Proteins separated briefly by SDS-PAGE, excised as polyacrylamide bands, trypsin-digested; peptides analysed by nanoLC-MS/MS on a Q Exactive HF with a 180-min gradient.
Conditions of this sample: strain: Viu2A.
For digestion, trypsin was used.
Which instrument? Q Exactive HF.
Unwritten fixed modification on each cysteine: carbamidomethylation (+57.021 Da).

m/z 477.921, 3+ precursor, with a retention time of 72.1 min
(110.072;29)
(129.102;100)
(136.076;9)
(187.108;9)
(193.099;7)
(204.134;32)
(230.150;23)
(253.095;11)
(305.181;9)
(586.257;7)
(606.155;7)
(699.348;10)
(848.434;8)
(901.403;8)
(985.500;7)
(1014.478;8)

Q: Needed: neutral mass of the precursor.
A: In daltons, 1430.741, from (m/z − 1.00728) × 3.

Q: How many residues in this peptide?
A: 13 residues long.

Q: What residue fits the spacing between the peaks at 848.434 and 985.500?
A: Subtraction gives 137.066, which matches the residue mass of histidine (H) (137.059).

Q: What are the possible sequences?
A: IGYLHDISDITKG (99%)

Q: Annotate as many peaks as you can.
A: y2 204.13, immonium H 110.07, int TK 230.15, b6 699.35, y2-NH3 187.11, immonium Y 136.08, y3 305.18, y8 848.43, b9 1014.48, y9 985.50

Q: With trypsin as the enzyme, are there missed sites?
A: Yes: after K12 (1 in all).

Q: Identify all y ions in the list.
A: y2, y3, y8 and y9.